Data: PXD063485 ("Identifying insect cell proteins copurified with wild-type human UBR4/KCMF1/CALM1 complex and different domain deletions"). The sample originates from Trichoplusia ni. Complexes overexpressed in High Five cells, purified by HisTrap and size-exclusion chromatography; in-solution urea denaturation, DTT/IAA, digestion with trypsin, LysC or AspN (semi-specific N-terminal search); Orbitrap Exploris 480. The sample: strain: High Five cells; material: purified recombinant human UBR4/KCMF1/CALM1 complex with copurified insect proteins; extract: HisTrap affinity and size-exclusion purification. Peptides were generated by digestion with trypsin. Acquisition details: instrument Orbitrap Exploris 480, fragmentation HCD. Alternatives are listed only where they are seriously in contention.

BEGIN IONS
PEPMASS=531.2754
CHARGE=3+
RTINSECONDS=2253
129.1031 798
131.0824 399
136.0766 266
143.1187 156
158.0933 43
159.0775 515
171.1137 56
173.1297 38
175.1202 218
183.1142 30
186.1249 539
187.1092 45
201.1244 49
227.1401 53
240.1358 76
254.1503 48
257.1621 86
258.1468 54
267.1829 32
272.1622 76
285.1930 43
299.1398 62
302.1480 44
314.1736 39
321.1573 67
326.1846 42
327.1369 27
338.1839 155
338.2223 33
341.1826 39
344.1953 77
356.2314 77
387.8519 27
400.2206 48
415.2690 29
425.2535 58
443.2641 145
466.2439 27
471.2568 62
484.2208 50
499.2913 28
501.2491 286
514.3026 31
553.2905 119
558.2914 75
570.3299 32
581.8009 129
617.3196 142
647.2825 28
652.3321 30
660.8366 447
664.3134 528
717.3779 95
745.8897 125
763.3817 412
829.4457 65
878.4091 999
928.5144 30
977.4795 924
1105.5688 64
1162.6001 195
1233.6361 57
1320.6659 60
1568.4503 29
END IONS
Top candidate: TGLSAGKVDVYYYR
Reliability: 0.99
Chemical formula: C73H110N18O22
Monoisotopic mass: 1590.8042 Da
Mass error: +0.1 ppm
Species: Trichoplusia ni
Neutral mass: 1590.804 Da
Order not fixed by the main ion series: none
Ion assignments:
878.4091,y6
977.4795,y7
186.1249,internal GK
664.3134,y4
159.0775,b2
660.8366,y11++
763.3817,y5
131.0824,a2
501.2491,y3
136.0766,immonium Y
175.1202,y1
1162.6001,y9
143.1187,internal GL-CO
338.1839,y2
617.3196,y10++
581.8009,y9++
745.8897,y13++
553.2905,y8++
717.3779,y12++
257.1621,internal AGK
356.2314,internal AGKV
344.1953,internal SAGK
272.1622,b3
240.1358,internal GLS-H2O
321.1573,y2-NH3
829.4457,b9
1105.5688,y8
299.1398,internal YY-CO
1320.6659,y11
1233.6361,y10
171.1137,internal GL
258.1468,internal GLS
484.2208,y3-NH3
201.1244,internal LS
254.1503,b3-H2O
400.2206,internal GKVD
285.1930,internal GKV
158.0933,y1-NH3
314.1736,internal VDV
341.1826,b4-H2O
173.1297,internal LS-CO
183.1142,internal LS-H2O
928.5144,b10
647.2825,y4-NH3
327.1369,internal YY